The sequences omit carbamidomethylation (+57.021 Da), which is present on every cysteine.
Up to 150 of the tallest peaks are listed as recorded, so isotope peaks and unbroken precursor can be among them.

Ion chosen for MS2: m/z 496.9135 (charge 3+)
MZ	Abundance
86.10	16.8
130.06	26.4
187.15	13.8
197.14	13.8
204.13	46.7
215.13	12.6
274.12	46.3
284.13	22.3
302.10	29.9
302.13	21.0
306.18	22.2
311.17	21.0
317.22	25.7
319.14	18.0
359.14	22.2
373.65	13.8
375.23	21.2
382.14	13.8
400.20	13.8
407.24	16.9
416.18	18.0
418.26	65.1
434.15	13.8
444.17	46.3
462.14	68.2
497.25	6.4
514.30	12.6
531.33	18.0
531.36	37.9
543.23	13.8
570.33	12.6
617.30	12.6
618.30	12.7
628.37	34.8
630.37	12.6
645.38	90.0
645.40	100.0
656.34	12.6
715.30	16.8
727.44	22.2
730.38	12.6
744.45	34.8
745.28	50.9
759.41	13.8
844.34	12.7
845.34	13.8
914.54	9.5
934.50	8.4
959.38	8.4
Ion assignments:
* 204.13 = y2 +GK
* 317.22 = y3 +L
* 418.26 = y4 +T
* 531.36 = y5 +I
* 645.40 = y6 +N
* 744.45 = y7 +V
* 514.30 = y9²⁺ +PW
* 462.14 = b3 +DWC
* 745.28 = b5 +PW
* 844.34 = b6 +V
* 628.37 = y6-NH3
* 727.44 = y7-NH3
* 274.12 = a2
* 434.15 = a3
* 400.20 = int(WVN)
* 444.17 = int(WCP)
* 86.10 = imm L/I
* 845.34 = b6 M+1
Peptide matches:
1. DWCPWVNITLGK 99%
Modifications: only the fixed ones
Elemental formula: C69H101N17O18S
Theoretical neutral mass: 1487.7231 Da
Precursor mass error: -3.0 ppm
Protein: Zinc finger C3HC-type protein 1 (ZC3HC1, Q86WB0)

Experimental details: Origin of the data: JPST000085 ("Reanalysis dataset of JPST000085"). In terms of species, the sample is from Homo sapiens. Enzyme: trypsin. Mass spectrometer used: TripleTOF 5600.